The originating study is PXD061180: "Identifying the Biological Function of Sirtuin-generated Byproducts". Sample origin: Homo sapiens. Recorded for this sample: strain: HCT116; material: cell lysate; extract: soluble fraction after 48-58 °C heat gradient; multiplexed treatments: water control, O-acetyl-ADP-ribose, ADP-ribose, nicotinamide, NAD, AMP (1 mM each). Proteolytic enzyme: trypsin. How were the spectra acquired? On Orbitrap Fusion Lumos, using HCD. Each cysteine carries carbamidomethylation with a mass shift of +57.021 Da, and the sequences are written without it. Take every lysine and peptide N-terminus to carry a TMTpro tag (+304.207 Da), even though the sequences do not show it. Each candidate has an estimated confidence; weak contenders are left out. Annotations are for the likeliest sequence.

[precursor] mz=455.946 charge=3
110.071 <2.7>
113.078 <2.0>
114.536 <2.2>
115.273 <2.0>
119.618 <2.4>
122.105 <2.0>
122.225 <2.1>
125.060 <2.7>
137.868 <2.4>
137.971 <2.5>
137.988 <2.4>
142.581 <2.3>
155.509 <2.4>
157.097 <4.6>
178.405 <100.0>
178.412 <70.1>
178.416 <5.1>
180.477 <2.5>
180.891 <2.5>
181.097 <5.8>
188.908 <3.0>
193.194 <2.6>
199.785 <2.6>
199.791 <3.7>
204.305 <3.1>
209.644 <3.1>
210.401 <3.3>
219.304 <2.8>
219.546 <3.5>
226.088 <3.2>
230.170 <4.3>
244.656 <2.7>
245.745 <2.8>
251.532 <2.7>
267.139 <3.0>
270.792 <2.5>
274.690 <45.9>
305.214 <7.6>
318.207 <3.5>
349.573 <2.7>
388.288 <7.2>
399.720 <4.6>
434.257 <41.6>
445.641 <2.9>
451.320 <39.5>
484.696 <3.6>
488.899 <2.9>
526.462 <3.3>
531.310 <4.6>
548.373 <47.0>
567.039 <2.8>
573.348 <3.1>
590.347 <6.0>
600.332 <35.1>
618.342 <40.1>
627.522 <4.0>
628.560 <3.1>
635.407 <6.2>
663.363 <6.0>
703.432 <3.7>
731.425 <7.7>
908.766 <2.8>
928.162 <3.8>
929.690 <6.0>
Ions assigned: 274.690: y2²⁺ | 305.214: intact tag | 318.207: y3²⁺ | 434.257: b1 | 451.320: y1 | 531.310: b2 | 548.373: y2 | 590.347: a3 | 600.332: b3-H2O | 618.342: b3 | 635.407: y3 | 703.432: a4 | 731.425: b4
Leading candidate: EPSLSPK - probable, 95%
PTMs: only the fixed ones
Calculated monoisotopic mass: 1364.8161 Da
Share of listed intensity explained: 47%
Backbone bonds with an ion: 6 of 6
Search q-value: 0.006
Protein match: Complement decay-accelerating factor (CD55, P08174)
Position in protein: 136-142
Taxon: Homo sapiens
Measured neutral mass: 1364.816 Da